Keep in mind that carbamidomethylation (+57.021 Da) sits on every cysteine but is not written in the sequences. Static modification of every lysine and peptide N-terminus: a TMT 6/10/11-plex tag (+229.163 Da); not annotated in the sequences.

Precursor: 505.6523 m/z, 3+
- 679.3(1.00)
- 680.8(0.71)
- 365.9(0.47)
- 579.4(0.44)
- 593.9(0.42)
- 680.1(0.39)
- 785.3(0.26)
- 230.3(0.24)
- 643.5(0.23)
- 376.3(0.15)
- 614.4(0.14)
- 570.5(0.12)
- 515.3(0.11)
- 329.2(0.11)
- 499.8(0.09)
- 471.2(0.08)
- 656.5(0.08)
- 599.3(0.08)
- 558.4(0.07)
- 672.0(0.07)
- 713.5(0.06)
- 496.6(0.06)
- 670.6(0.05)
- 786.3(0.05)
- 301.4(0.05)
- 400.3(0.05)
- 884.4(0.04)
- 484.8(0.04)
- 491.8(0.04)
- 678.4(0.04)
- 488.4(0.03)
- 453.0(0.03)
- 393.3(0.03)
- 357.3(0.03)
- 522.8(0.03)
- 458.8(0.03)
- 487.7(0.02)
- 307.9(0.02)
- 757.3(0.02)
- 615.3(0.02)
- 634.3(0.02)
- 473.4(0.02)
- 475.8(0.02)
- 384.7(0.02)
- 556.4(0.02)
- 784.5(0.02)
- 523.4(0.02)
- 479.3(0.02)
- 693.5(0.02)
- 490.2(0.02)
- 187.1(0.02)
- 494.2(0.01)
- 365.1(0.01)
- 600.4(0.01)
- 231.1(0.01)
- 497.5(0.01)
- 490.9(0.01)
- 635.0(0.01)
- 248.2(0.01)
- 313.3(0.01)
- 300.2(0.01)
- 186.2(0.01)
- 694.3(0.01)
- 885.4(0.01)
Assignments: 365.9 [y4^2]; 593.9 [y9^2]; 785.3 [b6]; 376.3 [y1]; 614.4 [y3-NH3]; 570.5 [b9^2]; 515.3 [y2-NH3]; 329.2 [b1]; 499.8 [p-H2O^3]; 471.2 [b3]; 599.3 [b4]; 558.4 [y8^2]; 786.3 [b6 iso1]; 400.3 [b2]; 884.4 [b7]; 393.3 [b6^2]; 522.8 [y7^2]; 458.8 [y6^2]; 615.3 [y3-NH3 iso1]; 600.4 [b4 iso1]; 885.4 [b7 iso1]
Potential peptides:
1) VAAQGEVVRK	0.99
PTMs: only the fixed ones
Elemental formula: C61[13C]8H121N17[15N]2O18
Monoisotopic mass: 1513.9346 Da
Explained intensity: 37%
Bond coverage: 7 of 9
Residues whose order the peaks leave open: G5-E6, V8-R9

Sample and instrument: Derived from Mus musculus. Protease: trypsin. Dissociation method: CID. Fragment masses are of low resolution, good to about 0.5 m/z.